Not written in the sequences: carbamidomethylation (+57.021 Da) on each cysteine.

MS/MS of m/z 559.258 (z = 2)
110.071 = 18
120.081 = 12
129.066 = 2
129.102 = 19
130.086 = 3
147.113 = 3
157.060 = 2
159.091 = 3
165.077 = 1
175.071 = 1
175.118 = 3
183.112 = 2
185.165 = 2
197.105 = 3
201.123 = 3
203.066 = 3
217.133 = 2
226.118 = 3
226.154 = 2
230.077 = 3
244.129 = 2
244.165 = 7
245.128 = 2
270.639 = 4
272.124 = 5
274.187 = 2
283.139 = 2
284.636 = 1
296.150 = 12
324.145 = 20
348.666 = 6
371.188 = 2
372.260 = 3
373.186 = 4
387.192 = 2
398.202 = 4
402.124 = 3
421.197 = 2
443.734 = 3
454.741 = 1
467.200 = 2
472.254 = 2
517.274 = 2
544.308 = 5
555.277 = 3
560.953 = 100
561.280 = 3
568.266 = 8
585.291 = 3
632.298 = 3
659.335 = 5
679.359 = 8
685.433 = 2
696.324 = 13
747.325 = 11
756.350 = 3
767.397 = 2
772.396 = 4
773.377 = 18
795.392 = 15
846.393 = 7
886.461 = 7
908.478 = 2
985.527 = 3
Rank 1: (carb)-DIVDDNEVR 35%
Interpreted peaks: 175.118 y1+ | 274.187 y2+ | 517.274 y4+ | 632.298 y5+ | 747.325 y6+ | 846.393 y7+ | 272.124 b2+ | 371.188 b3+ | 244.129 a2+

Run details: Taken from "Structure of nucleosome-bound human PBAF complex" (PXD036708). The sample was taken from Homo sapiens. The sample: strain: Expi293F; material: purified recombinant PBAF complex bound to acetylated nucleosome; treatment: DSS cross-linking with ADP-BeF3. Digestion: trypsin. Fragmentation: HCD; instrument: Q Exactive.